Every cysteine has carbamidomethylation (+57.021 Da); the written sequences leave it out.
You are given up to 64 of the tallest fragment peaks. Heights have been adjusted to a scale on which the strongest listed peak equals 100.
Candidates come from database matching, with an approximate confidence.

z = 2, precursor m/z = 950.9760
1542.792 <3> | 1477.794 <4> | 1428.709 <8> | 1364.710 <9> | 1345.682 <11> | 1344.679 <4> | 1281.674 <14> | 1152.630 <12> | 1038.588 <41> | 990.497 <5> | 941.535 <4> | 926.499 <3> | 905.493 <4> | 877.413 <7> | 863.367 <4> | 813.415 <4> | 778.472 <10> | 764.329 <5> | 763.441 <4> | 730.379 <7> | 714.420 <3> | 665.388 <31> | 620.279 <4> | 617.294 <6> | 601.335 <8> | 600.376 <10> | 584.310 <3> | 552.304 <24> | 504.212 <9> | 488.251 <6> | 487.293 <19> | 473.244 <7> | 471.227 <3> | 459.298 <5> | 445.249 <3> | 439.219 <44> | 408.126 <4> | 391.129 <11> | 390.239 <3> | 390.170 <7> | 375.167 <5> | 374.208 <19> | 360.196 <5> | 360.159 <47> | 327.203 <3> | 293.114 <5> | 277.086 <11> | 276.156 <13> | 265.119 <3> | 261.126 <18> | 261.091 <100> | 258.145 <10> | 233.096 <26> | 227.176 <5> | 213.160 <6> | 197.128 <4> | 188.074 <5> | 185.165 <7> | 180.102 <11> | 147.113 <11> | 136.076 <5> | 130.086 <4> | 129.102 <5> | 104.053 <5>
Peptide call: MEVLM(ox)ENPYILIYEK, confident, 99%
Modified residues: oxidation on M5
Molecular formula: C87H137N17O26S2
Explained intensity: 85%
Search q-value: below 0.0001
Residues the ladder does not order: M1-E2
Fragment assignments: 104.053 immonium M, 129.102 y1-H2O+, 130.086 y1-NH3+, 136.076 immonium Y, 147.113 y1+, 185.165 internal-VL-CO, 213.160 internal-VL, 227.176 internal-IL, 233.096 a2+, 258.145 y2-H2O+, 261.091 b2+, 261.126 internal-LM(ox), 265.119 internal-YE-CO, 276.156 y2+, 277.086 internal-M(ox)E, 293.114 internal-YE, 360.159 b3+, 360.196 internal-VLM(ox), 374.208 internal-PYI, 375.167 internal-NPY, 390.170 internal-LM(ox)E, 390.239 internal-YIL, 391.129 internal-M(ox)EN, 439.219 y3+, 445.249 a4+, 473.244 b4+, 487.293 internal-PYIL, 488.251 internal-NPYI, 504.212 internal-LM(ox)EN, 552.304 y4+, 600.376 internal-PYILI, 620.279 b5+, 665.388 y5+, 763.441 internal-PYILIY, 778.472 y6+, 863.367 b7+, 941.535 y7+, 1038.588 y8+, 1152.630 y9+, 1281.674 y10+, 1364.710 y11-CH4SO+, 1428.709 y11+, 1477.794 y12-CH4SO+

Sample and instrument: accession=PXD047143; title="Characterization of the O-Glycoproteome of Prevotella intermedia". Sample organism: Prevotella intermedia ATCC 25611 = DSM 20706. Conditions of this sample: strain: ATCC 25611. Proteins were cut into peptides with trypsin. Instrument used: Orbitrap Fusion Lumos.